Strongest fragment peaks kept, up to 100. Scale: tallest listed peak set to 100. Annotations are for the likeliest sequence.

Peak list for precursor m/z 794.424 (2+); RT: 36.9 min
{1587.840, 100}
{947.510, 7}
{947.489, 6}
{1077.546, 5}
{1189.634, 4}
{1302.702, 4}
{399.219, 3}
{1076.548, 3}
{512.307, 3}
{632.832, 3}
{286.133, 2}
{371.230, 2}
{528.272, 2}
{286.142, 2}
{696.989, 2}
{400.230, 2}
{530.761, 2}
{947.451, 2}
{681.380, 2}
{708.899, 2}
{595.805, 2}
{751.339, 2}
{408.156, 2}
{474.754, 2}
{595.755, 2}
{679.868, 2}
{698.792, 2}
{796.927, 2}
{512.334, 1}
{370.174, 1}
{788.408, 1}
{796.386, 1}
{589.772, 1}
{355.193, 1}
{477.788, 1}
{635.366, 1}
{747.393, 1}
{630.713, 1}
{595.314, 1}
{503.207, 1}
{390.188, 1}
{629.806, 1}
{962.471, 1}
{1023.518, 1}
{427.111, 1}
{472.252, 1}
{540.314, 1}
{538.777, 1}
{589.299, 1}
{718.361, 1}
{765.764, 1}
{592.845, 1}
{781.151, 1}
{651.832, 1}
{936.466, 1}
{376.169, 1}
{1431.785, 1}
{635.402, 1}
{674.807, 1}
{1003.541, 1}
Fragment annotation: y8 at 947.489 | y9 +E at 1076.548 | y9^2+ at 538.777 | y10 +I at 1189.634 | y10^2+ at 595.314 | y11 +L at 1302.702 | b3 +GDL at 286.142 | b4 +L at 399.219 | b5 +I at 512.307 | y3-NH3 at 376.169 | b9-H2O at 936.466 | b12-H2O^2+ at 632.832 | a4 at 371.230 | precursor at 1587.840
Putative peptide: GDLLIEPTDKLSMR - 90%
Modifications: none; Formula: C68H118N18O23S; Intensity explained: 65%; Bond coverage: 4 of 13; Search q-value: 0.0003; Protein: TonB-dependent receptor (CCNA_01042, A0A0H3C705); Location: 228-241; Observed mass: 1586.833 Da; Stretches of unproven order: G1-L3, P7-R14

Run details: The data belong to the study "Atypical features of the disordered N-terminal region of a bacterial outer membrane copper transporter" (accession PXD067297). This one is from Caulobacter vibrioides NA1000. Sample details: strain: NA1000; medium: PYE. Digestion was done with trypsin. Data acquired on timsTOF Pro.